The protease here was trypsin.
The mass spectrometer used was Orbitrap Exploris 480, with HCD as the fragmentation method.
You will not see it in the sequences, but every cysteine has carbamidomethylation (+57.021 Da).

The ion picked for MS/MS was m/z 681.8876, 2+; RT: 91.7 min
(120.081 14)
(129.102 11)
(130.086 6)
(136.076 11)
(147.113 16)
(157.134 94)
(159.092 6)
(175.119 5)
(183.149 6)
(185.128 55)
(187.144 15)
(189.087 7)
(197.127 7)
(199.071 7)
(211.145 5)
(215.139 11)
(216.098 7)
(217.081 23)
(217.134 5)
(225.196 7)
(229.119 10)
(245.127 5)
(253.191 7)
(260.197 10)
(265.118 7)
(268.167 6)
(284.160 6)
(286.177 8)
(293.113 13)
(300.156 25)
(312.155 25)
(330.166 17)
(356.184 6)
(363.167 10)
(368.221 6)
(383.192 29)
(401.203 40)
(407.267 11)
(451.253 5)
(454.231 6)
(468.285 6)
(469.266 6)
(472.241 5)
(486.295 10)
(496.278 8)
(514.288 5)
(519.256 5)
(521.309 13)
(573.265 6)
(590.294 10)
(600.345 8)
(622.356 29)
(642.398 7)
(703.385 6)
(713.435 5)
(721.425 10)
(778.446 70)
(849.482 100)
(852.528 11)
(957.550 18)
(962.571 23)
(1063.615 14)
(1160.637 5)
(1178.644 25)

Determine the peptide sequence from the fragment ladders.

For the precursor at m/z 681.8876 in charge state 2+, the neutral mass is 1361.761 Da.

y series (read from the C-terminus; start 19.018, water plus a proton):
y1 147.113: +128.095 = K
y2 260.197: +113.084 = L/I
y3 407.267: +147.070 = F
y4 521.309: +114.042 = N
y5 622.356: +101.047 = T
y6 721.425: +99.069 = V
y7 778.446: +57.021 = G
y8 849.482: +71.036 = A
y9 962.571: +113.089 = L/I
y10 1063.615: +101.044 = T
y11 1178.644: +115.029 = D
Last y ion to whole peptide (MH+): 184.12 = tentatively A + L/I, order unknown

Reading the b ions from the N-terminus, with a proton (1.007) as the start:
b2 185.128: +184.121 = tentatively A + L/I, order unknown
b3 300.156: +115.028 = D
b4 401.203: +101.047 = T
b5 514.288: +113.085 = L/I

Result: <gap 184.121>DTLAGVTNFLK, incomplete where a mass is shown. Each L may be isoleucine.

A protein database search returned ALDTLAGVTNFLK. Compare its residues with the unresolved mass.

184.121 = AL (calculated 184.121)
Peptide mass: 1361.755 Da (calculated).

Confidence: very high
Labelled peaks:
  147.113 y1
  260.197 y2
  407.267 y3
  521.309 y4
  622.356 y5
  721.425 y6
  778.446 y7
  849.482 y8
  962.571 y9
  1063.615 y10
  1178.644 y11
  185.128 b2
  300.156 b3
  401.203 b4
  514.288 b5
  129.102 y1-H2O
  130.086 y1-NH3
  1160.637 y11-H2O
  383.192 b4-H2O
  496.278 b5-H2O
  157.134 a2
  486.295 a5
  187.144 int. TL-CO
  189.087 int. DT-CO
  197.127 int. TL-H2O
  199.071 int. DT-H2O
  215.139 int. TL
  216.098 int. TN
  217.081 int. DT
  229.119 int. LD
  268.167 int. TLA-H2O
  286.177 int. TLA
  312.155 int. LDT-H2O
  330.166 int. LDT
  363.167 int. TNF
  120.081 imm(F)